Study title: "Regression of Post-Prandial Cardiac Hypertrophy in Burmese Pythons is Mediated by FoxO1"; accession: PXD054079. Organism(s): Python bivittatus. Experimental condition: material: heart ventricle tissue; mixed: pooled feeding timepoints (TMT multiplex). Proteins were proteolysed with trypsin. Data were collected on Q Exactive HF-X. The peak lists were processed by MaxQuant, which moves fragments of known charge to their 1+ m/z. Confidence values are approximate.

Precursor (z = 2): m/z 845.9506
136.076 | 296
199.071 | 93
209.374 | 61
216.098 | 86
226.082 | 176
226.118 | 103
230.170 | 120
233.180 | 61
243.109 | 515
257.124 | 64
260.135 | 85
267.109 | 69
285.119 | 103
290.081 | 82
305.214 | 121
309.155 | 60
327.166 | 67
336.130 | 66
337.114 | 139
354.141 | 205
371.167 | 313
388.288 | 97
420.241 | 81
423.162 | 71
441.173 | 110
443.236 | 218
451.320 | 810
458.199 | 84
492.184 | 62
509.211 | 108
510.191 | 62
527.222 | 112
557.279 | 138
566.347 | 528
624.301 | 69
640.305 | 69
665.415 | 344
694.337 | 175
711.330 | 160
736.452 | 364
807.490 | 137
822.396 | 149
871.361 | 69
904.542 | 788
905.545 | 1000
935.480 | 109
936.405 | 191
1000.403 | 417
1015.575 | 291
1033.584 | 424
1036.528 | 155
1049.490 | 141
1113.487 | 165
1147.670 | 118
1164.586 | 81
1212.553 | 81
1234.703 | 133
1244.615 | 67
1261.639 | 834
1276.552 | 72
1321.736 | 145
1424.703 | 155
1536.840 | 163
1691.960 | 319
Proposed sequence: NQQSSIEPAAVDK[TMTpro] (99%)
Modifications: a TMTpro tag on K13
Chemical formula: C65[13C]7H120N18[15N]2O26
Calculated mass: 1689.8858 Da
Explained intensity: 43%
Protein: Protein ADP-ribosylarginine hydrolase-like protein 1 isoform X1 (ADPRHL1, A0A9F5MPV3)
Protein positions: 856-868
Residues the ladder does not order: N1-Q2, S5-I6
Peaks accounted for:
ion	m/z
int QS	216.098
b2-17	226.082
b2	243.109
int QQ	257.124
tag ion	305.214
b3-17	354.141
b3	371.167
b4-17	441.173
y1	451.320
b4	458.199
b5-18	527.222
y2	566.347
b6-18	640.305
y3	665.415
y4	736.452
y5	807.490
y6	904.542
y7-18	1015.575
y7	1033.584